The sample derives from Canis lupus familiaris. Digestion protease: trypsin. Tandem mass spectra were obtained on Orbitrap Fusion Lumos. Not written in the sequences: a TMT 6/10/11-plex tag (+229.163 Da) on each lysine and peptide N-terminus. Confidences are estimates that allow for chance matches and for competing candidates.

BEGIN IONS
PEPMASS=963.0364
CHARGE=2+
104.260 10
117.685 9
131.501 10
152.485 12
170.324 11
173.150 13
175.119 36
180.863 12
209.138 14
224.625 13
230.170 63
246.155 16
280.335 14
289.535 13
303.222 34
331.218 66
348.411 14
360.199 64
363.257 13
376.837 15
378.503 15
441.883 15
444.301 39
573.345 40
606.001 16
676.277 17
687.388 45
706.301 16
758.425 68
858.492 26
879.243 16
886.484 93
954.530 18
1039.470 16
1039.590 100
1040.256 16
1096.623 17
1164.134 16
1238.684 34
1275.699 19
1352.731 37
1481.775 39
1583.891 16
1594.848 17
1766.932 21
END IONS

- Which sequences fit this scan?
  TIENAQPILQIDNAR (0.99)

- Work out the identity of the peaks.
  y1	175.12
y2	246.16
y3	360.20
y9	1039.59
y11	1238.68
y12	1352.73
y13	1481.78
y14	1594.85
b1	331.22
b2	444.30
b3	573.35
b4	687.39
b5	758.43
b6	886.48
b8	1096.62
a1	303.22
a6	858.49
p-NH3²⁺	954.53
cleaved tag	230.17

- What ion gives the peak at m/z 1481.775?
  m/z 1481.775, ion y13, the last 13 residues (ENAQPILQIDNAR), charge 1+.

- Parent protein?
  Keratin, type I cytoskeletal 16 (KRT16, P08779, Homo sapiens), residues 182 to 196.